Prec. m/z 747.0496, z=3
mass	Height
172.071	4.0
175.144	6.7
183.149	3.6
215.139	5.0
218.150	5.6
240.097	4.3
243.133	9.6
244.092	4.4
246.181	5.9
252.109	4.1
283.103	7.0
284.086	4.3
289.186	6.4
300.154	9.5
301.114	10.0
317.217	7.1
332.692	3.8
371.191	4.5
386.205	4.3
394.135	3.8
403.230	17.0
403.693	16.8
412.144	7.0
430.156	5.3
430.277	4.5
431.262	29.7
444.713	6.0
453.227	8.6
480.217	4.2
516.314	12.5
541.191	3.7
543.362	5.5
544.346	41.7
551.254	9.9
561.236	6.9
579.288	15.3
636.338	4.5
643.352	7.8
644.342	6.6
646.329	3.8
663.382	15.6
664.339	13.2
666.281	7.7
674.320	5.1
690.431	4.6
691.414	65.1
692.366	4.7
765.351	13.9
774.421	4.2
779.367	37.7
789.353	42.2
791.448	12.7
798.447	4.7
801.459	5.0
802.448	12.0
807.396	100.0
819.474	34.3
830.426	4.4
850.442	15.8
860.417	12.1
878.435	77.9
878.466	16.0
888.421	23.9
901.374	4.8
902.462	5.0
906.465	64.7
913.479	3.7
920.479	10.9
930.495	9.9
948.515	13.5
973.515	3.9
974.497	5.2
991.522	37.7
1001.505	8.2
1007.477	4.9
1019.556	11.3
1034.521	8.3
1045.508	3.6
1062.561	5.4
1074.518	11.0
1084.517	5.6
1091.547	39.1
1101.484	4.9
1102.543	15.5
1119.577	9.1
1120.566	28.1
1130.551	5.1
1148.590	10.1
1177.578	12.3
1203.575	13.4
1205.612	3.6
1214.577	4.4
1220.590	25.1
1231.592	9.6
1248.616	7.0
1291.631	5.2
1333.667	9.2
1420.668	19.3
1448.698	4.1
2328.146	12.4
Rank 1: no reliable match

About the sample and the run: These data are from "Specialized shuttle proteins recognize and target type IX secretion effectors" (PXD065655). Sample source (organism): Flavobacterium johnsoniae. Conditions of this sample: strain: CJ1827 (streptomycin-resistant derivative of ATCC 17061); material: cell lysate; medium: Casitone Yeast Extract (CYE); extract: anti-GFP co-immunoprecipitation after DSSO cross-linking. Enzyme: trypsin. Instrument of acquisition: Q Exactive Plus. Fragment m/z values are singly charged equivalents where a charge could be assigned, and as recorded otherwise.